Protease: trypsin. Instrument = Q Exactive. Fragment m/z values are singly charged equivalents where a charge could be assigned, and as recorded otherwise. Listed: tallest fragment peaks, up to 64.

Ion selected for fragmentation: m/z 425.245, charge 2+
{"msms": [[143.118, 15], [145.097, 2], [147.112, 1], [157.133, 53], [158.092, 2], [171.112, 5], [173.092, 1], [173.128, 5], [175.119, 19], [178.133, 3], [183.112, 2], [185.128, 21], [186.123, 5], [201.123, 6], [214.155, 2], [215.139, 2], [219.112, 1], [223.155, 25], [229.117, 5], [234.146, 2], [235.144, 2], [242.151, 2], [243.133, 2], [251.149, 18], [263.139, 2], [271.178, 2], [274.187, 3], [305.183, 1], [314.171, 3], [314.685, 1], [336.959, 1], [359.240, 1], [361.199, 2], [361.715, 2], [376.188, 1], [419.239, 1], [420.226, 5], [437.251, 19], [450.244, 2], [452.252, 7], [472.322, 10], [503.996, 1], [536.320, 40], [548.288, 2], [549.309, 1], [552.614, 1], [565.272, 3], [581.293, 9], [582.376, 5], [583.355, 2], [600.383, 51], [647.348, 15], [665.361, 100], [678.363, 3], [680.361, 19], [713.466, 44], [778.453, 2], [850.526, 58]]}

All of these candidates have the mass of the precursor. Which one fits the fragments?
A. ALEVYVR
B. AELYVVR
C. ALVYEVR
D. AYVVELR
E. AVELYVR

A = ALEVYVR. The matched b and y ions number 7 for A, 5 for B, 5 for C, 2 for D and 5 for E.

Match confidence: 0.99
Assigned peaks: 175.119: y1, 274.187: y2, 437.251: y3, 536.320: y4, 665.361: y5, 185.128: b2, 314.171: b3, 158.092: y1-NH3, 419.239: y3-H2O, 420.226: y3-NH3, 647.348: y5-H2O, 157.133: a2, 201.123: internal EV-CO, 215.139: internal LE-CO, 229.117: internal EV, 235.144: internal VY-CO, 243.133: internal LE, 263.139: internal VY